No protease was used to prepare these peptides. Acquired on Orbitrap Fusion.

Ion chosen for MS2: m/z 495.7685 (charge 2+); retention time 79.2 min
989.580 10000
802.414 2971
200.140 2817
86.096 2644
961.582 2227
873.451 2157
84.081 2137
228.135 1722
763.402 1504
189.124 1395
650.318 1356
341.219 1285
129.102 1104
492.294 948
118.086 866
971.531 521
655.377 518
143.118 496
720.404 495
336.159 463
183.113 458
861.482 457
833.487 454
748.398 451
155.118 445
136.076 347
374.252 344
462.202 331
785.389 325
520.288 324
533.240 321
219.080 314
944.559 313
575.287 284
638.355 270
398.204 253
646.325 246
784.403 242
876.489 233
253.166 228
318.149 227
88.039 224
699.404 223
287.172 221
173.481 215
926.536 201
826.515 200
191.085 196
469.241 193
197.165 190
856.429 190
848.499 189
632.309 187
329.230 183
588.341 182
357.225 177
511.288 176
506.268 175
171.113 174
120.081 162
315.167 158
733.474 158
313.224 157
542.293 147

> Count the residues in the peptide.
Residue count: 10.

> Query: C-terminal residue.
Valine, i.e. V.

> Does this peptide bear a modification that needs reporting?
Yes. Mods: oxidation on M8.

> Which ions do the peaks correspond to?
86.096 imm. L/I; 118.086 y1; 171.113 y2-H2O; 189.124 y2; 191.085 internal M(ox)A-CO; 200.140 a2; 219.080 internal M(ox)A; 228.135 b2; 313.224 a3; 315.167 internal IGSG; 318.149 y3-H2O; 336.159 y3; 341.219 b3; 506.268 y5; 542.293 b6; 575.287 y6-H2O; 632.309 y7-H2O; 638.355 b7-NH3; 650.318 y7; 655.377 b7; 699.404 y8-CH4SO; 763.402 y8; 784.403 b8-H2O; 785.389 b8-NH3; 802.414 b8; 856.429 b9-NH3; 873.451 b9; 876.489 y9

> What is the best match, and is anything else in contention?
NLIGSGLM(ox)AV (confidence 99%)

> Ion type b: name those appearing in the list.
b2, b3, b6, b7, b8 and b9.

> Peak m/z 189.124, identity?
At m/z 189.124: y2, corresponding to the last 2 residues (AV), charge 1+.

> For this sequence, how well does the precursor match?
We calculate m/z 495.7681, so the error is +0.9 ppm.